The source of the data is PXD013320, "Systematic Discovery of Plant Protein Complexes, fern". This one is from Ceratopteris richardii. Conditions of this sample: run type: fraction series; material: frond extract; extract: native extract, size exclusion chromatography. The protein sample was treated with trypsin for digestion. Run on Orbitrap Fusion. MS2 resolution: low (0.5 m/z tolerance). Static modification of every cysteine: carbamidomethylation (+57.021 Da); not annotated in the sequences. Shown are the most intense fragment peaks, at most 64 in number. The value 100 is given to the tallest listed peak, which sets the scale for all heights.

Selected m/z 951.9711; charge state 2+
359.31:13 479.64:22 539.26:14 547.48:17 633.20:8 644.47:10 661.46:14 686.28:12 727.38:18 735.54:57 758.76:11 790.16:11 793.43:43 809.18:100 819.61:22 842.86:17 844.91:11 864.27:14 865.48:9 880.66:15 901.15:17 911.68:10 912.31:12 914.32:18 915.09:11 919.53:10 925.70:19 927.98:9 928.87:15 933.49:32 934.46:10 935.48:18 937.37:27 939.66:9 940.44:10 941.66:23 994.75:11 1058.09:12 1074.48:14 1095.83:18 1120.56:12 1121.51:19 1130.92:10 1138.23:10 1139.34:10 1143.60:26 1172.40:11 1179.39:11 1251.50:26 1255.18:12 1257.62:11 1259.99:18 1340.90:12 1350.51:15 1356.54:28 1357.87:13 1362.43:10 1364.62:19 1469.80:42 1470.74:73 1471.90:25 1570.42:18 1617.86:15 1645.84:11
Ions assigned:
- b4, 539.26
- y7, 793.43
- y8, 864.27
- y10, 1120.56
- y11, 1251.50
- b10, 1257.62
- b11, 1356.54
- y12, 1364.62
Proposed peptide: FDYILMQQAFVDVDAK (90%)
Monoisotopic mass: 1901.9233 Da
Error: +2.3 ppm
Intensity explained: 14%
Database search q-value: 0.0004
Source protein: Ketol-acid reductoisomerase, chloroplastic (KP509_24G016100, A0A8T2RVR6)
Taxon: Ceratopteris richardii
Measured neutral mass: 1901.928 Da